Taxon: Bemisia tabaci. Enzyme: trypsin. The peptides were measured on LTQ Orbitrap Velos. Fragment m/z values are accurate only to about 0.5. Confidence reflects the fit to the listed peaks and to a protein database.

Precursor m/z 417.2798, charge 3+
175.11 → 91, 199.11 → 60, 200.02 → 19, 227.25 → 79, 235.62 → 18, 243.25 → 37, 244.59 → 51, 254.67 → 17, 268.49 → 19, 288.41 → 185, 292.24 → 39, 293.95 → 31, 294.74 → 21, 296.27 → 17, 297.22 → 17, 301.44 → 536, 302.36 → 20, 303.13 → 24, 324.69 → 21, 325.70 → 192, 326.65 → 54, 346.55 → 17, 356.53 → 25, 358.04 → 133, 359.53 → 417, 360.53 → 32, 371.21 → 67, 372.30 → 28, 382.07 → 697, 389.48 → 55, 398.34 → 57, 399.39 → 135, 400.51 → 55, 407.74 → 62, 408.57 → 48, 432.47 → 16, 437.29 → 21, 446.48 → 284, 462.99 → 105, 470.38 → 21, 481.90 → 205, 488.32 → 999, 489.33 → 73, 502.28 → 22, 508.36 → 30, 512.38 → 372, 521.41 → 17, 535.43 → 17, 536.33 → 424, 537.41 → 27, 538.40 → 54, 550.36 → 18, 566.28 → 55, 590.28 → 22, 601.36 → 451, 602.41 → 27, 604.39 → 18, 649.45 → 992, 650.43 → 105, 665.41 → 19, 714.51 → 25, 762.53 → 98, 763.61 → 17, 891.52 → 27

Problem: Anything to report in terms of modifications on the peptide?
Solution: No reportable modification.

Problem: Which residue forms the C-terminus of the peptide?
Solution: The residue is arginine (R).

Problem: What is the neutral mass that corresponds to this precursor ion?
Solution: Computed: 1248.818 Da. Method: (m/z − 1.00728) × 3.

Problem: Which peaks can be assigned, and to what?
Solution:
ion	m/z
y4	488.32
b6	649.45
b7++	382.07
y5++	301.44
y5	601.36
b5	536.33
y9++	512.38
b8++	446.48
b9++	481.90
b6++	325.70
y6++	358.04
b6 M+1	650.43
y8++	462.99
b7	762.53
y1	175.11
b2	227.25
y4 M+1	489.33
a2	199.11
b10++	538.40
b5 M+1	537.41
y5 M+1	602.41
b8	891.52
y6	714.51
b8-H2O++	437.29
b7 M+1	763.61

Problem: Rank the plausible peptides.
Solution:
#1 LLVPILLEAIR (firm)

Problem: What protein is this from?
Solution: 3-hydroxyacyl-CoA dehydrogenase (BEMITA_LOCUS1537, A0A9P0C818), residues 212 to 222.

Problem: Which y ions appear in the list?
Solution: y1, y4, y5, y6, y8 and y9.